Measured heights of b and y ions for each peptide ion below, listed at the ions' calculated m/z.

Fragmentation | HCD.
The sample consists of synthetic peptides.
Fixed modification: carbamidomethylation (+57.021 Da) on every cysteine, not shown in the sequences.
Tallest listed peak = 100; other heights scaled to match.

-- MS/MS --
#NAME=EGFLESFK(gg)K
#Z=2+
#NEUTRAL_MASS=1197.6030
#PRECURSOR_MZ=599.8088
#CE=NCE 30
| Peak m/z | Abundance | label |
| --- | --- | --- |
| 147.113 | 18 | y1 |
| 187.071 | 21 | b2 |
| 334.140 | 36 | b3 |
| 389.251 | 22 | y2 |
| 433.243 | 7 | y6^2+ |
| 447.224 | 5 | b4 |
| 506.777 | 5 | y7^2+ |
| 535.287 | 3 | y8^2+ |
| 536.319 | 19 | y3 |
| 623.351 | 80 | y4 |
| 663.298 | 2 | b6 |
| 752.394 | 100 | y5 |
| 865.478 | 46 | y6 |
| 1012.546 | 7 | y7 |
| 1069.568 | 4 | y8 |

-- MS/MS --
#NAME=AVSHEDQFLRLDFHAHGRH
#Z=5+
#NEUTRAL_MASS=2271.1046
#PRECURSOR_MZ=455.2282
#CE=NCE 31
| Peak m/z | Abundance | label |
| --- | --- | --- |
| 156.077 | 70 | y1 |
| 171.113 | 25 | b2 |
| 185.103 | 11 | y3^2+ |
| 198.106 | 4 | b4^2+ |
| 253.633 | 61 | y4^2+ |
| 258.145 | 3 | b3 |
| 287.812 | 7 | y7^3+ |
| 289.151 | 62 | y5^2+ |
| 312.178 | 3 | y2 |
| 357.681 | 27 | y6^2+ |
| 369.199 | 93 | y3 |
| 395.204 | 1 | b4 |
| 415.883 | 1 | y10^3+ |
| 431.215 | 97 | y7^2+ |
| 453.578 | 10 | y11^3+ |
| 471.237 | 7 | b12^3+ |
| 488.728 | 3 | y8^2+ |
| 502.601 | 10 | y12^3+ |
| 506.258 | 99 | y4 |
| 514.246 | 1 | b9^2+ |
| 524.246 | 3 | b5 |
| 545.287 | 32 | y13^3+ |
| 577.295 | 72 | y5 |
| 583.629 | 24 | y14^3+ |
| 623.321 | 3 | y10^2+ |
| 626.643 | 100 | y15^3+ |
| 639.273 | 3 | b6 |
| 672.330 | 25 | y16^3+ |
| 679.863 | 3 | y11^2+ |
| 701.340 | 14 | y17^3+ |
| 706.352 | 11 | b12^2+ |
| 714.354 | 3 | y6 |
| 753.397 | 4 | y12^2+ |
| 817.427 | 4 | y13^2+ |
| 861.423 | 3 | y7 |
| 874.940 | 6 | y14^2+ |
| 939.461 | 4 | y15^2+ |

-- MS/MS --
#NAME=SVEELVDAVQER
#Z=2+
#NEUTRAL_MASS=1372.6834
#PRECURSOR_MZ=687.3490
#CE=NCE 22
| Peak m/z | Abundance | label |
| --- | --- | --- |
| 175.119 | 4 | y1 |
| 187.108 | 35 | b2 |
| 304.162 | 10 | y2 |
| 316.150 | 20 | b3 |
| 432.220 | 33 | y3 |
| 445.193 | 33 | b4 |
| 531.289 | 23 | y4 |
| 558.277 | 40 | b5 |
| 594.299 | 29 | y10^2+ |
| 602.326 | 22 | y5 |
| 657.345 | 28 | b6 |
| 717.353 | 100 | y6 |
| 772.372 | 10 | b7 |
| 816.421 | 79 | y7 |
| 843.409 | 13 | b8 |
| 929.505 | 34 | y8 |
| 942.478 | 11 | b9 |
| 1058.548 | 23 | y9 |
| 1187.590 | 18 | y10 |